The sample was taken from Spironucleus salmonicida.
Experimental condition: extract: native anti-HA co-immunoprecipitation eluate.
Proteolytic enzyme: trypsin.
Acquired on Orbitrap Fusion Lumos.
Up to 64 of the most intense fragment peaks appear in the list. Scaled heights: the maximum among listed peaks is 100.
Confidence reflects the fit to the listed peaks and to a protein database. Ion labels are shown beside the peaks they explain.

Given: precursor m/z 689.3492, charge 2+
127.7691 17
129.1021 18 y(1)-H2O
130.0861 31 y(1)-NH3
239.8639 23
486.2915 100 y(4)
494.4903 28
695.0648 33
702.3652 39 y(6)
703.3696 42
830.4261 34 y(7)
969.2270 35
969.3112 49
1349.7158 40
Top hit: ATFEVQSEPEIK
Assignment confidence: probable
Matched intensity: 45%
Organism: Spironucleus salmonicida
Neutral mass: 1376.684 Da
Order not fixed by the main ion series: A1-V5, S7-E8, P9-K12